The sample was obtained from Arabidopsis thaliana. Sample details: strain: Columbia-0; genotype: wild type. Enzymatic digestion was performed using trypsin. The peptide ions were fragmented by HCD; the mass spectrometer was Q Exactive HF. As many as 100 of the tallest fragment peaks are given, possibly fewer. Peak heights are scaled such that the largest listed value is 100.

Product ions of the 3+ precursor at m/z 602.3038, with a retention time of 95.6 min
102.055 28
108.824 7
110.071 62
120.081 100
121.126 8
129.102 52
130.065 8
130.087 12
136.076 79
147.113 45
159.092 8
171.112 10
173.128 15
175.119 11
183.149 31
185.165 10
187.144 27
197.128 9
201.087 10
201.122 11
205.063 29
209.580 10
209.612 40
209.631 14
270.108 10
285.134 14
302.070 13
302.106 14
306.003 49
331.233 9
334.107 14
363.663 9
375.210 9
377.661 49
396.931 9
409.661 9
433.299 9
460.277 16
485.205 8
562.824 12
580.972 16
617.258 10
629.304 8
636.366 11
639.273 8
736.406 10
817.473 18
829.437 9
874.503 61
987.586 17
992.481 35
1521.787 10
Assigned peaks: Imm-E (102.055), Imm-H (110.071), Imm-F (120.081), y1-H2O (129.102), y1-NH3 (130.087), y1 (147.113), b2 (205.063), b3-CH4SO (270.108), y3 (331.233), b3 (334.107), b7++ (409.661), y4 (460.277), y10++ (562.824), parent-CH4SO+++ (580.972), b6-CH4SO (617.258), y11++ (636.366), y13++ (736.406), y7 (817.473), y15++ (829.437), y8 (874.503), y9 (987.586)
Top candidate: M[+15.9949]GEAEFHIGPFIEAIK, confident, 99%
PTMs: oxidation on M1
Calculated monoisotopic mass: 1803.8866 Da
Precursor error: +1.7 ppm
Intensity explained: 50%
Bond coverage: 11 of 15
Measured neutral mass: 1803.890 Da
Order not shown by the fragments: A4-E5, P10-I12, A14-I15